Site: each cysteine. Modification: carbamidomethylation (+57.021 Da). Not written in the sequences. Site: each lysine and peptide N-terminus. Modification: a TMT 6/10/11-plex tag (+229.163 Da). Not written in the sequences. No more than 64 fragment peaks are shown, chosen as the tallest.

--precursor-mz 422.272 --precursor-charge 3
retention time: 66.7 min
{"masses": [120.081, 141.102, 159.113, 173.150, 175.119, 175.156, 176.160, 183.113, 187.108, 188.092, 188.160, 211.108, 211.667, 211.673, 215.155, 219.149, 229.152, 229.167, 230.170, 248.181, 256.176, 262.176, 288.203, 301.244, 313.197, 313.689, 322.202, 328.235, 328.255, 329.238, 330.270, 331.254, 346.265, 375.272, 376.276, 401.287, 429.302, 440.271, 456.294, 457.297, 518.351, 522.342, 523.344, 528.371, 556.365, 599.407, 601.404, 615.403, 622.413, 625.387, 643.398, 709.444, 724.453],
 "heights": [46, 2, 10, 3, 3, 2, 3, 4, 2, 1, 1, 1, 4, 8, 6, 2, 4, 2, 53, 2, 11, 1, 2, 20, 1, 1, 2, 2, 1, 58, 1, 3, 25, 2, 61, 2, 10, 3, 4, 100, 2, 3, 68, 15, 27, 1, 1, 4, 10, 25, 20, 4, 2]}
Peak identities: y1 376.28, y2 523.34, y2++ 262.18, y3 622.41, y4 709.44, b1 329.24, b2 457.30, b3 556.37, b4 643.40, b2-NH3 440.27, b4-H2O 625.39, b5-H2O 724.45, a1 301.24, a2 429.30, a3 528.37, a4 615.40, int. VS-CO 159.11, int. VS 187.11, F immonium 120.08, cleaved tag 230.17
Best hit: VQVSVFK
Confidence: 99%
Modifications: only the fixed ones
Monoisotopic mass: 1263.7957 Da
Share of listed intensity explained: 82%
Bonds covered: 6 of 6
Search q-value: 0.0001
From protein: Argininosuccinate synthase (Ass1, P16460)
Order taken from the database: none

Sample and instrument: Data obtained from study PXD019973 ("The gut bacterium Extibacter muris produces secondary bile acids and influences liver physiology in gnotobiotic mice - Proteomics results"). Species of origin: Mus musculus. Sample conditions: material: liver. The sample was digested using trypsin. Instrument: Q Exactive HF.